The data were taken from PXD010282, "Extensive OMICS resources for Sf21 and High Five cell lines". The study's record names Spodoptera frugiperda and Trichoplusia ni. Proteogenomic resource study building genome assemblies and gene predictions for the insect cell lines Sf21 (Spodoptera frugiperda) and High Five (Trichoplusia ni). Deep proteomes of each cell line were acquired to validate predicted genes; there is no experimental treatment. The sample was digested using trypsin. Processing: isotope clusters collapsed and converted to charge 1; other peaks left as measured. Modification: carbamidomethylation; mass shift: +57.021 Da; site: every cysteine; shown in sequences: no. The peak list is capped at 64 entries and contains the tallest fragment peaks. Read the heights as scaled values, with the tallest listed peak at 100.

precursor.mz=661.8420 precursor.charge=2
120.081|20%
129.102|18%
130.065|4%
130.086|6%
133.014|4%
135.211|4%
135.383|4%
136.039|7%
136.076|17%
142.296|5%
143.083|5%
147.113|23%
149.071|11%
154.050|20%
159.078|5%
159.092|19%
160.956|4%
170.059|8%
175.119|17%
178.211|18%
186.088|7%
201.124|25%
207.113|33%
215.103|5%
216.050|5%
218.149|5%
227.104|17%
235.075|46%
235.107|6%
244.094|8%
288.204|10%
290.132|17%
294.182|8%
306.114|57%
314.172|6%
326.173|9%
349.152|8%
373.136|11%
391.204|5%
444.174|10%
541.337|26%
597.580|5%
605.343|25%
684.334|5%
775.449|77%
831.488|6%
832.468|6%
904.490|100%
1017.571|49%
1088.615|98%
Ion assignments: 175.119 y1; 288.204 y2; 605.343 y5; 775.449 y7; 904.490 y8; 1017.571 y9; 1088.615 y10; 235.075 b2; 306.114 b3; 314.172 int. ALE; 136.076 imm(Y)
First choice: SM(+15.99)ALELGPYGIR
P(correct): 99%
Next best: none in contention
Modifications: oxidation on M2; Formula: C58H95N15O18S; Calculated monoisotopic mass: 1321.6700 Da; Explained intensity: 55%; Bond coverage: 7 of 11; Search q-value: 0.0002